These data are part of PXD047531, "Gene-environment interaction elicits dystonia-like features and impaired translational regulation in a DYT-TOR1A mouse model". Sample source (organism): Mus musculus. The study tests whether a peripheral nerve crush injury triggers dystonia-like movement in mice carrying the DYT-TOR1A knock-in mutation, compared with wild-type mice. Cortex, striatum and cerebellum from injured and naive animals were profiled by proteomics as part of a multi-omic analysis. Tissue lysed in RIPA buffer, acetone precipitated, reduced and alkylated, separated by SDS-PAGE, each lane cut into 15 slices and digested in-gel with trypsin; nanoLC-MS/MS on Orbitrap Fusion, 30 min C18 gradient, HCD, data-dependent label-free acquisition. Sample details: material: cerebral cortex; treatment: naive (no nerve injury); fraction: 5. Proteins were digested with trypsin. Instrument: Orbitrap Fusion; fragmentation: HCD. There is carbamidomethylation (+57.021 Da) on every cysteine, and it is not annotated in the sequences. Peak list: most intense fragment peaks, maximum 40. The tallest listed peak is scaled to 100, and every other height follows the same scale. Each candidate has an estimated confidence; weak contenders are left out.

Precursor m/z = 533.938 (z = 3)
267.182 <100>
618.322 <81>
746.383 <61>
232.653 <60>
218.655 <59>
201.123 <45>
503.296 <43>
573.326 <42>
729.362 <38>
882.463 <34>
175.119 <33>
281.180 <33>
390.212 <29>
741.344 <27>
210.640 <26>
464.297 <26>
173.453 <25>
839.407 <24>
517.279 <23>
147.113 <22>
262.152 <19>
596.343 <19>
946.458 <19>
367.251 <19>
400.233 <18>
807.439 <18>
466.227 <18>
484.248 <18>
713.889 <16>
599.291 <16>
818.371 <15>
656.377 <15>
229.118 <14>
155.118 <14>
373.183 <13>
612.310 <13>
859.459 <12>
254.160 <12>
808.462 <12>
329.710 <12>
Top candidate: [Delta:H(2)C(2)]-AKEEQELQDIQSR
How sure: high
Calculated monoisotopic mass: 1598.7900 Da; Share of listed intensity explained: 35%; Bonds covered: 9 of 12; Observed mass: 1598.792 Da
Peak labels:
175.119	y1
262.152	y2
373.183	y3-NH3
390.212	y3
466.227	b4-H2O
484.248	b4
503.296	y4
612.310	b5
618.322	y5
729.362	y6-NH3
741.344	b6
746.383	y6
859.459	y7